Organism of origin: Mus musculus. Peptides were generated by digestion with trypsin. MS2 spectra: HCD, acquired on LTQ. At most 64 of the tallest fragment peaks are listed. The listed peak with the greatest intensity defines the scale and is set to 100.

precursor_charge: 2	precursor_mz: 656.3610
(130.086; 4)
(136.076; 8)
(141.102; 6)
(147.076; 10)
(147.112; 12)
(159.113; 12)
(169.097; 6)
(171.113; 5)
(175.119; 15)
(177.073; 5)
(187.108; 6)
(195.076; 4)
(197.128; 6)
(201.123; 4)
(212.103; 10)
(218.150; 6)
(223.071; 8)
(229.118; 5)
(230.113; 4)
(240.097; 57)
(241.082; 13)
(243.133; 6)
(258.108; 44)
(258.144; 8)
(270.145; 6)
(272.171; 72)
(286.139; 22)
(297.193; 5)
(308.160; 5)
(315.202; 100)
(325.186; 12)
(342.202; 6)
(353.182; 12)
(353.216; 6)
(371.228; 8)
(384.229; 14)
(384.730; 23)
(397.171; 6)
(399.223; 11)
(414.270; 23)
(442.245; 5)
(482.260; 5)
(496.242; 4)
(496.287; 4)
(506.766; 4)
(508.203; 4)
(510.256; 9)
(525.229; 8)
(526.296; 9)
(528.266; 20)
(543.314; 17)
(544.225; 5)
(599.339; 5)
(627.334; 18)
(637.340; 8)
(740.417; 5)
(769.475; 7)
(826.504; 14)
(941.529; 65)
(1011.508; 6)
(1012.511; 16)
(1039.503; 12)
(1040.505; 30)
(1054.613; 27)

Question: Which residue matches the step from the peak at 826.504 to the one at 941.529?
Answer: A gap of 115.025 fits asparagine (N) with deamidation, residue mass 115.027.

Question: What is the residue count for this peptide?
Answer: Its length is 12 residues.

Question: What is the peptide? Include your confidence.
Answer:
* EQIN(+0.98)GIIEVPAK | near certain, 99%

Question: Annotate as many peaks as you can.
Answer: 147.112 -> y1, 218.150 -> y2, 315.202 -> y3, 414.270 -> y4, 543.314 -> y5, 769.475 -> y7, 826.504 -> y8, 941.529 -> y9, 1054.613 -> y10, 258.108 -> b2, 130.086 -> y1-NH3, 201.123 -> y2-NH3, 297.193 -> y3-H2O, 240.097 -> b2-H2O, 241.082 -> b2-NH3, 353.182 -> b3-H2O, 525.229 -> b5-H2O, 230.113 -> a2, 141.102 -> internal PA-CO, 169.097 -> internal PA, 171.113 -> internal GI, 197.128 -> internal VP, 229.118 -> internal IN(+0.98), 243.133 -> internal IE, 286.139 -> internal IN(+0.98)G, 342.202 -> internal IEV, 399.223 -> internal IN(+0.98)GI

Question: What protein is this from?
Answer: Glutamate receptor ionotropic, kainate 5 (Grik5, Q61626), residues 49 to 60; the same sequence is also encoded elsewhere (other genes: 1).

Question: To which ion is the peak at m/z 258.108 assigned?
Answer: mz=258.108; ion=b2; description=the first 2 residues (EQ), charge 1+

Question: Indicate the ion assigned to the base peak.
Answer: The ion y3 gives the peak at m/z 315.202; it corresponds to the last 3 residues (PAK), charge 1+.

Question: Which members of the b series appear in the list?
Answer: b2.